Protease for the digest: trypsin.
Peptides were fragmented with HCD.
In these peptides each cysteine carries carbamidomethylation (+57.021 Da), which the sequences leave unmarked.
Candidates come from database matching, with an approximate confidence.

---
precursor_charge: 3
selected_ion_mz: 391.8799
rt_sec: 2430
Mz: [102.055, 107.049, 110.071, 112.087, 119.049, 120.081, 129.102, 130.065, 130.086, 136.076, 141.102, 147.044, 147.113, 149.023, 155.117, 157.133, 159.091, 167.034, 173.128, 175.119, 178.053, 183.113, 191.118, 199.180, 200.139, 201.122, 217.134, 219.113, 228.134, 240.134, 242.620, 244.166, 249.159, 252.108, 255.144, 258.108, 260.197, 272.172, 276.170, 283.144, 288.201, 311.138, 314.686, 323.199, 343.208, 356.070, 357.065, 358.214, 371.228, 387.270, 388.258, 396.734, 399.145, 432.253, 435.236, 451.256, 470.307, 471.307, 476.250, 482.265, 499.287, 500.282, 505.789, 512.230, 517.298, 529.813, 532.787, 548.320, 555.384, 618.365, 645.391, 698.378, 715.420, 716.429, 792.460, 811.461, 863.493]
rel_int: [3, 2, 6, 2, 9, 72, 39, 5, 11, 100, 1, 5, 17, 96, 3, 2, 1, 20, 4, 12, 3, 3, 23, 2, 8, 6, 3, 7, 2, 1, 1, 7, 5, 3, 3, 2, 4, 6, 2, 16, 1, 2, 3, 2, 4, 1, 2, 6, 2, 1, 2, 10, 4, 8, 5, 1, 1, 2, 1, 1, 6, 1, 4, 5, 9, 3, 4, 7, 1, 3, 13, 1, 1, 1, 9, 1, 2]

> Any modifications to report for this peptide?
No modifications to list.

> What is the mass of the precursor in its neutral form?
Applying (m/z − 1.00728) × 3 yields 1172.618 Da.

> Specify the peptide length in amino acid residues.
The peptide is 9 residues long.

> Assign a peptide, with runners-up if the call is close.
YFAFKEQLK - 0.99

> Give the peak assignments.
102.055: immonium E | 120.081: immonium F | 129.102: y(1)-H2O+ | 130.086: y(1)-NH3+ | 136.076: immonium Y | 147.113: y(1)+ | 191.118: internal FA-CO | 219.113: internal FA | 258.108: internal EQ | 260.197: y(2)+ | 276.170: internal FK | 283.144: a(2)+ | 311.138: b(2)+ | 314.686: y(5)-NH3++ | 323.199: y(5)++ | 371.228: y(3)-NH3+ | 388.258: y(3)+ | 396.734: y(6)++ | 432.253: y(7)++ | 476.250: internal AFKE | 499.287: y(4)-H2O+ | 505.789: y(8)++ | 517.298: y(4)+ | 645.391: y(5)+ | 792.460: y(6)+ | 863.493: y(7)+

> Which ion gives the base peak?
That's immonium Y at m/z 136.076, in other words the immonium ion of tyrosine.

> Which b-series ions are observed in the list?
b2.